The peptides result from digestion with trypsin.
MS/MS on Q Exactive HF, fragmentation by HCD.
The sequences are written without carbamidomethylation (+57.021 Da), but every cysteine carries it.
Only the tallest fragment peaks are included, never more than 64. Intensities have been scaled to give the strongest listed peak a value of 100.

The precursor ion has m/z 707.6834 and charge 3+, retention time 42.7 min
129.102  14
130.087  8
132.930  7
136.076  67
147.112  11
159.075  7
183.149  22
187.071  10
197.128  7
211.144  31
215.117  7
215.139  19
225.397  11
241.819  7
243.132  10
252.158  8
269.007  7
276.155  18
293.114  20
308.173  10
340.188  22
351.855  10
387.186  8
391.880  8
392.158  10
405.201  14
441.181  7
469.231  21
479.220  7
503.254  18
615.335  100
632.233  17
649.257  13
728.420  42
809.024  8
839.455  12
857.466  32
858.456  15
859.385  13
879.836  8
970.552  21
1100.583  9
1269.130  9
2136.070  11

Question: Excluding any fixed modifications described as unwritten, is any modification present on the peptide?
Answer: No modifications to list.

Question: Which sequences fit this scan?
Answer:
* GENNYAPLYELELPLEEK - 99%

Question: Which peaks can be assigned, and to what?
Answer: 129.102 [y1-H2O], 130.087 [y1-NH3], 136.076 [Y immonium], 147.112 [y1], 159.075 [a2], 183.149 [internal-PL-CO], 187.071 [b2], 211.144 [internal-PL], 215.139 [internal-EL-CO], 243.132 [internal-EL], 276.155 [y2], 293.114 [internal-YE], 308.173 [y5^2], 340.188 [internal-ELP], 387.186 [y3-H2O], 392.158 [internal-NNY], 405.201 [y3], 469.231 [internal-PLEE], 615.335 [y5], 632.233 [b6-NH3], 649.257 [b6], 728.420 [y6], 839.455 [y7-H2O], 857.466 [y7], 859.385 [b8], 970.552 [y8]

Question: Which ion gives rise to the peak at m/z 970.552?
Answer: At m/z 970.552 the ion is y8, which denotes the last 8 residues (LELPLEEK), charge 1+.

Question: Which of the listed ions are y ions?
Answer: y1, y2, y3, y5, y6, y7 and y8.

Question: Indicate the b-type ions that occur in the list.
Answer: b2, b6 and b8.

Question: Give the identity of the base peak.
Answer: At m/z 615.335: y5, corresponding to the last 5 residues (PLEEK), charge 1+.